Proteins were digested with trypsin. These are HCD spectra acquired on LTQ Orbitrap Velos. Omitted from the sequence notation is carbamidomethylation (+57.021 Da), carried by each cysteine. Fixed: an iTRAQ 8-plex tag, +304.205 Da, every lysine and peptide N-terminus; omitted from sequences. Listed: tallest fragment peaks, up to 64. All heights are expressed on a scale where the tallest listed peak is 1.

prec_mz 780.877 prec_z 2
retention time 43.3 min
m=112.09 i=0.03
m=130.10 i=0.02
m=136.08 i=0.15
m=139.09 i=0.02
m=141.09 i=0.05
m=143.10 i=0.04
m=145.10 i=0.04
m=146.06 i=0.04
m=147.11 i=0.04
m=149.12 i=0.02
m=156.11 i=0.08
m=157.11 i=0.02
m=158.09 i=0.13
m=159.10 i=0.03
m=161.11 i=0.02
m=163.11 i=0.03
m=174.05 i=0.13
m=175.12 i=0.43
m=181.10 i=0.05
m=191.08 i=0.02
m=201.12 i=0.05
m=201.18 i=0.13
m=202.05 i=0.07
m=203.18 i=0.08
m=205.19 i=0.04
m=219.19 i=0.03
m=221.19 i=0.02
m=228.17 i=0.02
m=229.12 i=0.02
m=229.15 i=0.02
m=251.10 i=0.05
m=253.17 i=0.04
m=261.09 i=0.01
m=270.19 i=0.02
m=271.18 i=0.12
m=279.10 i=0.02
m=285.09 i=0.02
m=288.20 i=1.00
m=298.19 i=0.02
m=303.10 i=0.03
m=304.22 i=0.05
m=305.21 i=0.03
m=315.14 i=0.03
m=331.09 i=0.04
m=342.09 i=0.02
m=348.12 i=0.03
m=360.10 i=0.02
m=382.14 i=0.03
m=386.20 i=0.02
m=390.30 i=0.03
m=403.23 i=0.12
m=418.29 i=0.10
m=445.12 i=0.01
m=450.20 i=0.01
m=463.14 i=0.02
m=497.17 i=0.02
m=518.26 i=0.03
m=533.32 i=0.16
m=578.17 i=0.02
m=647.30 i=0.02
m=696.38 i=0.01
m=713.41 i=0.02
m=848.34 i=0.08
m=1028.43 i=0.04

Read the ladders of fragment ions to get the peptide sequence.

From precursor m/z 780.877 and charge 2+, the neutral mass comes to 1559.739 Da.

Reading from the C-terminal end, the y series starts at water plus a proton (19.018):
y1 175.12: +156.10 = R
y2 288.20: +113.08 = L/I
y3 403.23: +115.03 = D
y4 518.26: +115.03 = D
y5 647.30: +129.04 = E
y(n) 1028.43: +381.13 = a stretch of undetermined residues
From the end of the y ladder to the whole peptide (MH+): 532.32 = a gap consistent with D + L/I, or E + V, or M + P, after taking off the terminal +304.21

Series: b; read from: N-terminus; start: a proton (1.007):
b1 418.29: +417.28 = L/I with the terminal +304.21
b2 533.32: +115.03 = D
b3 696.38: +163.06 = Y

Given the precursor mass, the b ion at 696.38 and the y ion at 647.30 break bonds that are 218.07 apart: a gap consistent with A + M(+15.99), or M + S

These singly charged ions give only part of the sequence: LDY<gap 218.07>EDDLR. I and L are not distinguished.

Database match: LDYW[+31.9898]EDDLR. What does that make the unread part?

218.07: W[+31.9898], 218.069 by calculation
Peptide mass: 1559.741 Da (calculated).

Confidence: 0.90
Identified fragments:
mz,ion
112.09,R-NH3 immonium
136.08,Y immonium
157.11,y1-H2O
158.09,y1-NH3
175.12,y1
201.12,int. DL-CO
229.12,int. DL
251.10,int. DY-CO
270.19,y2-H2O
271.18,y2-NH3
279.10,int. DY
288.20,y2
305.21,tag ion
342.09,int. EDD-H2O
348.12,int. W[+31.9898]E
360.10,int. EDD
382.14,int. YW[+31.9898]
386.20,y3-NH3
390.30,a1
403.23,y3
418.29,b1
463.14,int. W[+31.9898]ED
497.17,int. DYW[+31.9898]
518.26,y4
533.32,b2
578.17,int. W[+31.9898]EDD
647.30,y5
696.38,b3
848.34,y6-NH3
1028.43,y7